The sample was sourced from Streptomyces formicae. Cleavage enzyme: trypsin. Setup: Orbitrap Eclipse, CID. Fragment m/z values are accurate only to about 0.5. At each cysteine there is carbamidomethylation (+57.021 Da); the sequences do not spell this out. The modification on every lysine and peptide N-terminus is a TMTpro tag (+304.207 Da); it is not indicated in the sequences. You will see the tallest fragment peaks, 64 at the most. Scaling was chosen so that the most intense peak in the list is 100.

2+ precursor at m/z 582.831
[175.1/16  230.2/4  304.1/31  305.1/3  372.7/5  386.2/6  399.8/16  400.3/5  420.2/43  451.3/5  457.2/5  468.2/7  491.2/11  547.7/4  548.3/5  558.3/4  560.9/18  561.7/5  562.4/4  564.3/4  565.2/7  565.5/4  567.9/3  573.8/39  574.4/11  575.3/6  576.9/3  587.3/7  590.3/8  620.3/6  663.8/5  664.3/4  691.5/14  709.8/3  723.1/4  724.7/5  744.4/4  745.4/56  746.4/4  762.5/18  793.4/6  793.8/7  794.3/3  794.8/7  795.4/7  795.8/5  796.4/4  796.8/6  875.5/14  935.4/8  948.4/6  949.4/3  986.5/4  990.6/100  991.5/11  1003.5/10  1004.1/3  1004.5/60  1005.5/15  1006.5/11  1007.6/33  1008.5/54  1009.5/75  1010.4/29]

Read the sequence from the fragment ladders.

The precursor, m/z 582.831 with charge state 2+, has neutral mass 1163.647 Da.

The b ladder begins at 1.007 (a proton) and is read from the N-terminus:
b1 420.2: +419.2 = D with the terminal +304.21
b2 491.2: +71.0 = A
b3 590.3: +99.1 = V
b4 691.5: +101.2 = T
b5 762.5: +71.0 = A
b6 875.5: +113.0 = L/I
b7 990.6: +115.1 = D
Delta (MH+ - H2O - last b): 156.0 = R

Peptide matched to the spectrum: DAVTALDR, computed mass 1163.647 Da. Caveat: nothing in these steps tells L from I.

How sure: 99%
Annotated peaks: 175.1: y1; 745.4: y7; 420.2: b1; 491.2: b2; 590.3: b3; 691.5: b4; 762.5: b5; 875.5: b6; 990.6: b7; 386.2: y3-NH3; 457.2: y4-NH3; 558.3: y5-NH3; 744.4: b5-H2O; 562.4: a3; 573.8: precursor-H2O^2+; 746.4: y7 13C; 991.5: b7 13C